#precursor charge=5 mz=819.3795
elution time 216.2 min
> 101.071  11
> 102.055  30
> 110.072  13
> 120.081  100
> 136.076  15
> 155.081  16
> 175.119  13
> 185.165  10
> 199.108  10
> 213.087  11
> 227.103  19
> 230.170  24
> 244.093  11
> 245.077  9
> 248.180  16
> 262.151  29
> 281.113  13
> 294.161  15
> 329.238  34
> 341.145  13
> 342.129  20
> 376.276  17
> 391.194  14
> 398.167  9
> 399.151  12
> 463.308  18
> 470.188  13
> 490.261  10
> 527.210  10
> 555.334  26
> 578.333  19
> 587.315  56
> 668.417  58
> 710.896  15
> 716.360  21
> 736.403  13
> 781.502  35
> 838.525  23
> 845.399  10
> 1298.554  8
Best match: [+229.1629]-VPELLGPEDQLVLGPDQPEDEVGES[+79.9663]S[+79.9663]EEEPVESR
Reliability: fairly high, 90%
Modifications: a TMT 6/10/11-plex tag on the N-terminus, phosphorylation on S25 and phosphorylation on S26
Molecular formula: C165[13C]4H269N40[15N]O72P2
Mass error: +9.4 ppm
Intensity explained: 68%
Cleavages seen: 12 of 33
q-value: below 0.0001
Protein match: Caveolae-associated protein 3 (Cavin3, Q91VJ2)
Order not fixed by the main ion series: P2-E3, P7-E27
Ion assignments: 668.417 b4, 587.315 y5, 781.502 b5, 329.238 b1, 102.055 immonium E, 262.151 y2, 555.334 b3, 230.170 whole tag, 838.525 b6, 716.360 y6, 342.129 PED internal, 227.103 PE internal, 155.081 GP internal, 294.161 y5^2+, 391.194 y3, 175.119 y1, 470.188 PEDQ internal, 341.145 PDQ internal, 399.151 GPED internal, 213.087 PD internal, 244.093 DQ internal, 101.071 immonium Q, 199.108 PE-28 internal, 490.261 y4, 845.399 y7, 245.077 ED internal, 398.167 GPDQ internal

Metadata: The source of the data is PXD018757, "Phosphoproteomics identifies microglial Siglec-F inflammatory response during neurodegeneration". Species of origin: Mus musculus. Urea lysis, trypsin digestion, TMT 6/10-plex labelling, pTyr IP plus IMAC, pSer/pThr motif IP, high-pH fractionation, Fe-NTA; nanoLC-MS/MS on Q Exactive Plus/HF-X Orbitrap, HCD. Proteins were proteolysed with trypsin. For these spectra the fragmentation method was HCD.